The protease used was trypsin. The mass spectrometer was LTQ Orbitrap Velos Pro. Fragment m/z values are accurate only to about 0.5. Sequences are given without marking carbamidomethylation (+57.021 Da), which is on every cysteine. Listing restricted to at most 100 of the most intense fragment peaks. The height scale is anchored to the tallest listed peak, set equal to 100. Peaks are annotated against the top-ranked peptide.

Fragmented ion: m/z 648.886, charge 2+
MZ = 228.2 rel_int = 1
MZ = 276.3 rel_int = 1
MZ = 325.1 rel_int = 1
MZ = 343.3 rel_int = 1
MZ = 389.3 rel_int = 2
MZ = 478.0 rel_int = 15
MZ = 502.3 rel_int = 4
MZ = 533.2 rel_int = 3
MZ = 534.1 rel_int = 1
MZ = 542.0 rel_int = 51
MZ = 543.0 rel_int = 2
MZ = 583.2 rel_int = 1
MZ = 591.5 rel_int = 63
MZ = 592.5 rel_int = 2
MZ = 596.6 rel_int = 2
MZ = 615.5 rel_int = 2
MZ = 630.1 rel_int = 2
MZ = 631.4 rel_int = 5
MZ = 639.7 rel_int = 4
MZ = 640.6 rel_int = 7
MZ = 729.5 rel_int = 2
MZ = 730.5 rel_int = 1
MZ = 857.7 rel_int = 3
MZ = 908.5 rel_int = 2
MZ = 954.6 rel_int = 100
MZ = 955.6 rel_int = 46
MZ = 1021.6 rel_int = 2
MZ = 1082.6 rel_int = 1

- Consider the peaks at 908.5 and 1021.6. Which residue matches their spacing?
  Difference 113.1, in line with leucine or isoleucine (L/I) (residue mass 113.1).

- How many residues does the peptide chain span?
  11 residues.

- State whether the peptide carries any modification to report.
  No.

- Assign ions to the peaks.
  {"y3+ +ITR": 389.3, "y4+ +L": 502.3, "y5+ +I": 615.5, "y6+ +N": 729.5, "y7+ +Q": 857.7, "y8+ +P": 954.6, "y8++": 478.0, "y9++ +K": 542.0, "y10++ +V": 591.5, "b8+": 908.5, "b9+ +I": 1021.6, "y6+ 13C": 730.5, "y8+ 13C": 955.6}

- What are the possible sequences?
  DVKPQNILITR - 99%

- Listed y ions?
  y3, y4, y5, y6, y7, y8, y9 and y10.

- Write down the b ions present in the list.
  b8 and b9.